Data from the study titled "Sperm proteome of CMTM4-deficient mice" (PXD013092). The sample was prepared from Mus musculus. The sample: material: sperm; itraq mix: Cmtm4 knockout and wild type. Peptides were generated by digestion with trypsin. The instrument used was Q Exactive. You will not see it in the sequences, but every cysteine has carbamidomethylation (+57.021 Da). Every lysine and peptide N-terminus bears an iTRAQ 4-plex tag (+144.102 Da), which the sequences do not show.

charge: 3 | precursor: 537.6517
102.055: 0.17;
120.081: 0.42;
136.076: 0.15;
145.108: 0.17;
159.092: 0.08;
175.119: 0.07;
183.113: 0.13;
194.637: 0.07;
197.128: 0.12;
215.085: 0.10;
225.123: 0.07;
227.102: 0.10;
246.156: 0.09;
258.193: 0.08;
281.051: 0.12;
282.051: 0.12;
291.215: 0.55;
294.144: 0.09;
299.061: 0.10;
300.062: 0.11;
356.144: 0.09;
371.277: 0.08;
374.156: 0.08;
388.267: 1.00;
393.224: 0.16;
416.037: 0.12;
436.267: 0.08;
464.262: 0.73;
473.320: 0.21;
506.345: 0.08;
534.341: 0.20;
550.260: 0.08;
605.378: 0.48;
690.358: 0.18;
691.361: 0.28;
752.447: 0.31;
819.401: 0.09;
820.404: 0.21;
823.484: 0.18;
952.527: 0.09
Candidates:
  LLYAFAEATVPK, probability 99%
Modifications: only the fixed ones | Elemental formula: C72[13C]6H123N15[15N]2O19 | Calculated monoisotopic mass: 1609.9323 Da | Precursor mass error: +0.6 ppm | Share of listed intensity explained: 54% | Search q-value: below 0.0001 | Protein match: Propionyl-CoA carboxylase beta chain, mitochondrial (Pccb, Q99MN9) | Protein's organism: Mus musculus
Labelled peaks: 291.215: y1 +K, 388.267: y2 +P, 194.637: y2^2+, 258.193: b1 +L, 371.277: b2 +L, 534.341: b3 +Y, 605.378: b4 +A, 752.447: b5 +F, 823.484: b6 +A, 952.527: b7 +E, 506.345: a3, 197.128: int(VP), 102.055: immonium E, 120.081: immonium F, 136.076: immonium Y, 145.108: intact tag